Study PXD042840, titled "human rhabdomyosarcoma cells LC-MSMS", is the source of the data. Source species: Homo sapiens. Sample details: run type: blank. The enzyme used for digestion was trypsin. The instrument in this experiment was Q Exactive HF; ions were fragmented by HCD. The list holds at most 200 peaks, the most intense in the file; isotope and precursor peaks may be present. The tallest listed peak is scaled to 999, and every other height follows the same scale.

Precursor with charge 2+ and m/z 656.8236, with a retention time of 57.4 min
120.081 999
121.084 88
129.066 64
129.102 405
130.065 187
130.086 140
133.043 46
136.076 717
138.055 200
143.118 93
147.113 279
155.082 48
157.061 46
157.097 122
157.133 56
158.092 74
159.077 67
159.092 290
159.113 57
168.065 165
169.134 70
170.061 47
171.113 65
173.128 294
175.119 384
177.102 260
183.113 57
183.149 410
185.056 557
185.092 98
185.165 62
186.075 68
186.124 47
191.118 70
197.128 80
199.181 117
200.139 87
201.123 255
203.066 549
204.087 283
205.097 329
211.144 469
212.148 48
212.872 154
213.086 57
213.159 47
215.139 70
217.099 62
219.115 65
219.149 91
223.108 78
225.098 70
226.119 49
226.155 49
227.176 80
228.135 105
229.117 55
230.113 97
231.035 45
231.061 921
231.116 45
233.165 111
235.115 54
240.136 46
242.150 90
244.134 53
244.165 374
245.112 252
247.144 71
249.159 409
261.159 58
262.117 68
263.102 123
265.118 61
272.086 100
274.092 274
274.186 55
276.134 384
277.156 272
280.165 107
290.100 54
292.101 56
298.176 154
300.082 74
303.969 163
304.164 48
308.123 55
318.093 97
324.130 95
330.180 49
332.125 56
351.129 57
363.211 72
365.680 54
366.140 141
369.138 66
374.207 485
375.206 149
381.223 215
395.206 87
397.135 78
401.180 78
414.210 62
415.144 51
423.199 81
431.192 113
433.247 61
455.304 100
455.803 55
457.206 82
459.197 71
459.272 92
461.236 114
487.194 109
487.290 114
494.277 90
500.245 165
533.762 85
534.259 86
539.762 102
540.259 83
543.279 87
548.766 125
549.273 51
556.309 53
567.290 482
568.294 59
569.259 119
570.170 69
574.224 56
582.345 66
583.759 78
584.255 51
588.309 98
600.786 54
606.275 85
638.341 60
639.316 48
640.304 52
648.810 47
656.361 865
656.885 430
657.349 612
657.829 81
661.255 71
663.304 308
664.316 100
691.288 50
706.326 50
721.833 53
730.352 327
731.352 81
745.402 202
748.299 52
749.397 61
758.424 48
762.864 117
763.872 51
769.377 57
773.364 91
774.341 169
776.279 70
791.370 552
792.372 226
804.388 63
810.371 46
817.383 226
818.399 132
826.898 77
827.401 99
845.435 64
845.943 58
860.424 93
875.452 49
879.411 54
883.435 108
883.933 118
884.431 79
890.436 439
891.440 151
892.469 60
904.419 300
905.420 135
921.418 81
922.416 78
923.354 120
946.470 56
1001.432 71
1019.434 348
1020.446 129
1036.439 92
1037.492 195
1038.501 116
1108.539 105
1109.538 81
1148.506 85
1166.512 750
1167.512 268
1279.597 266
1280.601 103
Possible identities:
* GFAFVQYVN(-17.03)ER - 70%
* anything else - 30%
Observed mass: 1311.633 Da
Fragment assignments:
mz,ion
120.081,imm(F)
121.084,imm(F) iso1
136.076,imm(Y)
158.092,y1-NH3
175.119,y1
177.102,a2
205.097,b2
276.134,b3
304.164,y2
395.206,a4
401.180,y3
423.199,b4
500.245,y4
663.304,y5
773.364,y6-H2O
774.341,y6-NH3
791.370,y6
792.372,y6 iso1
890.436,y7
891.440,y7 iso1
1037.492,y8
1038.501,y8 iso1
1108.539,y9
1109.538,y9 iso1